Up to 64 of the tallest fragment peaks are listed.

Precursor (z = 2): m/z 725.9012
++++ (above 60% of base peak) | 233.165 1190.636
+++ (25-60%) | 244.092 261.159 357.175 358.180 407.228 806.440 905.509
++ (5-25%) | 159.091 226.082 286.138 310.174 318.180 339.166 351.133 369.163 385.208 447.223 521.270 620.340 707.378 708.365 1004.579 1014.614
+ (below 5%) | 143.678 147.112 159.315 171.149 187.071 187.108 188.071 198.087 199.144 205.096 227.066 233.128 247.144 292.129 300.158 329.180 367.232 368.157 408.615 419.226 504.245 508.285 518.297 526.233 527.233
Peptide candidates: {"FIGEVVVSVNPYK": "high, 99%"}
PTMs: none; Mass error: +0.7 ppm; Intensity explained: 67%; Bond coverage: 11 of 12; Observed mass: 1449.788 Da; Specificity: one end was not made by the enzyme; Stretches of unproven order: F1-I2
Annotated peaks: y1 147.11, y2 310.17, y3 407.23, y4 521.27, y5 620.34, y6 707.38, y7 806.44, y8 905.51, y9 1004.58, y11 1190.64, b2 261.16, b3 318.18, b4 447.22, y4-NH3 504.25, a2 233.17, a4 419.23, internal VV-CO 171.15, internal GE 187.07, internal VS 187.11, internal VV 199.14, internal GEV 286.14, internal GEVV 385.21

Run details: Species sampled: Homo sapiens. Cleavage enzyme: trypsin. Which instrument? Q Exactive. The software merged each recognised isotope cluster into one peak at charge 1.